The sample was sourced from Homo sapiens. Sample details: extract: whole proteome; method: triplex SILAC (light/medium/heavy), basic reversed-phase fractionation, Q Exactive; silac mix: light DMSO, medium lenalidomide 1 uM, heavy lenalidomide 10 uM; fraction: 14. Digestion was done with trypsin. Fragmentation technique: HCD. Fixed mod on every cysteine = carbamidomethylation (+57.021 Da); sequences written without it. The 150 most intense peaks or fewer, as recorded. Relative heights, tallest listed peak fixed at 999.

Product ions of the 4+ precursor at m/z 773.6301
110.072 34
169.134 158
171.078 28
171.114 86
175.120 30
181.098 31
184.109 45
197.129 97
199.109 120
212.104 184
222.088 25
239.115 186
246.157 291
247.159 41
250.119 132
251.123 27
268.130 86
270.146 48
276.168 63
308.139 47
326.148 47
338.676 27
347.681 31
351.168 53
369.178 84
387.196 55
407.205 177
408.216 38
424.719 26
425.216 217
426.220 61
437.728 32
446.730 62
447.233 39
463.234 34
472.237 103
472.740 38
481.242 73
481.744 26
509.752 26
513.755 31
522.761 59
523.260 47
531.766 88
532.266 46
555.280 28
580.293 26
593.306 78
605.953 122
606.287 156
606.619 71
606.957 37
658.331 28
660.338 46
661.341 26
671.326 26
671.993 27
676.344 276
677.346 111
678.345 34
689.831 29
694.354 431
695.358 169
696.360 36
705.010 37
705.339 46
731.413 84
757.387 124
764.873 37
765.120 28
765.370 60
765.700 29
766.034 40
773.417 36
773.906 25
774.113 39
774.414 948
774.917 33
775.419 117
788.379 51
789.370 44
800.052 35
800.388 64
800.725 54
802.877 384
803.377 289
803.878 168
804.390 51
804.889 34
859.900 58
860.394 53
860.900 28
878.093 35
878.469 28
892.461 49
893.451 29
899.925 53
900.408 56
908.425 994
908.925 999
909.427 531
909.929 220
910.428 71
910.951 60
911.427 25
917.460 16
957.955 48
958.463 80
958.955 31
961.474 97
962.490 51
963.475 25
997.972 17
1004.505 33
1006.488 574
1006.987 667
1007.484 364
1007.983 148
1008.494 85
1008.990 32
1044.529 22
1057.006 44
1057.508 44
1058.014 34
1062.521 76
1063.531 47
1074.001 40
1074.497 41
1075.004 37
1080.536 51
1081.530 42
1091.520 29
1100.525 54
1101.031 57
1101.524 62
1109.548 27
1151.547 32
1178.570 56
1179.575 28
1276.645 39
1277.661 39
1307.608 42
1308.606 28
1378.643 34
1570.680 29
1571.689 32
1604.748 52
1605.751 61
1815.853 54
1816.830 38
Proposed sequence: THSVPATPTSTPVPNPEAESSSKEGELDAR
Reliability: 99%
Other candidates: none found
Modified residues: none
Elemental formula: C129H207N37O51
Theoretical neutral mass: 3090.4742 Da
Species: Homo sapiens
Residues whose order the peaks leave open: T1-H2, P5-A6, P8-T9, P16-E17, S22-K23, G25-L27
Peak identities:
110.072  imm(H)
169.134  VP-CO internal
171.114  TP-CO internal
175.120  y1
181.098  y3²⁺
184.109  PN-CO internal
197.129  VP internal
199.109  TP internal
212.104  PN internal
239.115  b2
246.157  y2
247.159  y2 M+1
270.146  PAT internal
308.139  b3-H2O
326.148  b3
338.676  b7-H2O²⁺
347.681  b7²⁺
407.205  b4-H2O
425.216  b4
426.220  b4 M+1
437.728  b9-H2O²⁺
446.730  b9²⁺
447.233  b9²⁺ M+1
481.242  b10-H2O²⁺
481.744  b10-H2O²⁺ M+1
531.766  b11-H2O²⁺
532.266  b11-H2O²⁺ M+1
555.280  PATPTS internal
580.293  b12-H2O²⁺
593.306  b6
605.953  y17³⁺
606.287  y17³⁺ M+1
606.619  y17³⁺ M+2
606.957  y17³⁺ M+3
660.338  y6
661.341  y6 M+1
671.326  y19³⁺
676.344  b7-H2O
677.346  b7-H2O M+1
678.345  b7-H2O M+2
689.831  y13²⁺
694.354  b7
695.358  b7 M+1
696.360  b7 M+2
705.010  y20³⁺
705.339  y20³⁺ M+1
789.370  y7
800.052  y23³⁺
800.388  y23³⁺ M+1
800.725  y23³⁺ M+2
802.877  y15²⁺
803.377  y15²⁺ M+1
803.878  y15²⁺ M+2
859.900  y16²⁺
892.461  b9
908.425  y17²⁺
908.925  y17²⁺ M+1
909.427  y17²⁺ M+2
909.929  y17²⁺ M+3
957.955  y18²⁺
958.463  y18²⁺ M+1
961.474  b10-H2O
997.972  y19-NH3²⁺
1004.505  y9
1006.488  y19²⁺
1006.987  y19²⁺ M+1
1007.484  y19²⁺ M+2
1007.983  y19²⁺ M+3
1057.006  y20²⁺
1057.508  y20²⁺ M+1
1058.014  y20²⁺ M+2
1062.521  b11-H2O
1063.531  b11-H2O M+1
1080.536  b11
1100.525  y21²⁺
1101.031  y21²⁺ M+1
1101.524  y21²⁺ M+2
1178.570  y11
1179.575  y11 M+1
1276.645  b13
1307.608  y12
1308.606  y12 M+1
1378.643  y13
1604.748  y15
1605.751  y15 M+1
1815.853  y17